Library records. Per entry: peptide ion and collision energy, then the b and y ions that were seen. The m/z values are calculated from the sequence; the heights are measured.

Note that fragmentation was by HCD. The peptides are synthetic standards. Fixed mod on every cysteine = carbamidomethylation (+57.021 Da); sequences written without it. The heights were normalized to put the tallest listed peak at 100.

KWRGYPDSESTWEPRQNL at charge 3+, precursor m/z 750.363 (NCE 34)
132.102 2 <y1> / 246.145 1 <y2> / 314.182 2 <y5++> / 346.187 2 <b5++> /
374.203 1 <y3> / 394.714 2 <b6++> / 452.227 9 <b7++> / 471.283 3 <b3> /
471.743 1 <y7++> / 495.743 7 <b8++> / 528.304 1 <b4> / 530.305 3 <y4> /
560.265 10 <b9++> / 603.781 7 <b10++> / 627.357 100 <y5> / 654.304 4 <b11++> /
691.367 12 <b5> / 747.344 2 <b12++> / 756.400 23 <y6> / 811.865 2 <b13++> /
903.447 14 <b7> / 938.442 1 <b15++> / 942.479 25 <y7> / 990.479 3 <b8> /
1043.527 10 <y8> / 1059.493 1 <b17++> / 1060.993 2 <y17++> / 1119.522 6 <b9> /
1130.559 9 <y9> / 1206.554 1 <b10> / 1259.601 1 <y10> / 1307.601 2 <b11> /
1346.634 1 <y11>

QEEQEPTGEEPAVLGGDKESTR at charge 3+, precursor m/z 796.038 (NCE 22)
258.108 14 <b2> / 387.151 9 <b3> / 425.207 3 <y8++> / 515.210 3 <b4> /
644.252 8 <b5> / 679.849 4 <y13++> / 772.881 8 <y15++> / 823.405 5 <y16++> /
849.406 5 <y8> / 871.931 100 <y17++> / 936.453 15 <y18++> / 1000.482 9 <y19++> /
1065.003 10 <y20++> / 1229.648 4 <y12>

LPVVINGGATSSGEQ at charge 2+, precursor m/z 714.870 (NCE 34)
147.076 100 <y1> / 211.144 9 <b2> / 310.213 11 <b3> / 333.140 4 <y3> /
409.281 23 <b4> / 522.365 8 <b5> / 636.408 4 <b6> / 750.451 4 <b8> /
821.488 7 <b9> / 1153.621 3 <b13>

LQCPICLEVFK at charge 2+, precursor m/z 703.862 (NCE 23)
147.113 2 <y1> / 242.150 78 <b2> / 294.181 6 <y2> / 393.250 3 <y3> /
402.181 62 <b3> / 454.749 1 <y7++> / 499.233 1 <b4> / 503.276 3 <y8++> /
522.292 3 <y4> / 583.291 94 <y9++> / 612.317 3 <b5> / 635.376 3 <y5> /
647.320 14 <y10++> / 772.348 1 <b6> / 795.407 8 <y6> / 885.432 2 <b7> /
908.491 3 <y7> / 1005.544 93 <y8> / 1014.475 2 <b8> / 1113.543 3 <b9> /
1165.574 100 <y9> / 1260.612 2 <b10>

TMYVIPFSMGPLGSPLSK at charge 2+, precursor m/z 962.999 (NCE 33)
147.113 6 <y1> / 233.095 42 <b2> / 234.145 4 <y2> / 396.159 99 <b3> /
444.282 14 <y4> / 495.227 43 <b4> / 531.314 4 <y5> / 588.335 6 <y6> /
608.311 2 <b5> / 659.347 9 <y13++> / 798.472 13 <y8> / 855.493 20 <y9> /
986.534 7 <y10> / 1073.566 13 <y11> / 1220.634 7 <y12> / 1317.687 100 <y13> /
1430.771 12 <y14>

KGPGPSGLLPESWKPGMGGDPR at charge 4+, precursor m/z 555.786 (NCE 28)
175.119 2 <y1> / 272.172 100 <y2> / 340.198 1 <b4> / 347.698 3 <b8++> /
393.682 1 <y8++> / 404.240 2 <b9++> / 452.766 1 <b10++> / 457.729 1 <y9++> /
471.891 22 <y13+++> / 501.242 1 <y5> / 509.586 1 <y14+++> / 524.283 1 <b6> /
547.280 1 <y15+++> / 550.769 1 <y10++> / 566.287 2 <y16+++> / 581.304 8 <b7> /
594.285 6 <y11++> / 658.806 4 <y12++> / 689.304 1 <y7> / 694.388 50 <b8> /
707.333 42 <y13++> / 763.875 1 <y14++> / 786.356 7 <y8> / 807.472 39 <b9> /
914.451 1 <y9>